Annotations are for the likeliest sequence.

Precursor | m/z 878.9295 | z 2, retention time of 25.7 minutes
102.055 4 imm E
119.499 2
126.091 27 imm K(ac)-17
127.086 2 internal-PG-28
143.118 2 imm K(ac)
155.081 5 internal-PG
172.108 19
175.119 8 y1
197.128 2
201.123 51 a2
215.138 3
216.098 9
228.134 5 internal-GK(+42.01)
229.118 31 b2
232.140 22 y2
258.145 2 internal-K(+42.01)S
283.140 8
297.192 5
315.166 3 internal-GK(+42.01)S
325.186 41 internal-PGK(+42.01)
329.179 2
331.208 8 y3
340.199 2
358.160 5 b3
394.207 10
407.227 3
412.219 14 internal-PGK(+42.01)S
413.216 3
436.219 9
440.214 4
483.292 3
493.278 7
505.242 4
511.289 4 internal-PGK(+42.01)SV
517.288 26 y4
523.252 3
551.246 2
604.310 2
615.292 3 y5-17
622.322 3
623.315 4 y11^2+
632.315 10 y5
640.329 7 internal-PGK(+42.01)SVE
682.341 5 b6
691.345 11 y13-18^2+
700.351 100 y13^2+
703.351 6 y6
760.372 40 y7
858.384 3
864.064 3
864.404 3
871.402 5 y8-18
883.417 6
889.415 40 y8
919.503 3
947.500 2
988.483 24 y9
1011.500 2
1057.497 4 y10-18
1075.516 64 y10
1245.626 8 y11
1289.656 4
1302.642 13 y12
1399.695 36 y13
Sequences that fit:
#1 DLEPGK(+42.01)SVEGADWVGR (99%)
Modifications: acetylation on K6; Precursor error: +0.9 ppm; Share of listed intensity explained: 83%; Bonds covered: 14 of 15; Protein: Inorganic pyrophosphatase (ppa, Q9X8I9); Organism: Streptomyces coelicolor; Order not fixed by the main ion series: D1-L2

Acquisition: Derived from Streptomyces coelicolor. The study maps lysine acetylation and succinylation in Streptomyces coelicolor and tests how deleting the sirtuin-type deacylases CobB1 and CobB2 changes them. Wild type was profiled for the acetylome, and wild type, ∆SccobB1 and ∆SccobB2 were quantified in three biological replicates after antibody enrichment of acetylated or succinylated peptides. Digested with trypsin. Acquisition: HCD on Q Exactive HF-X.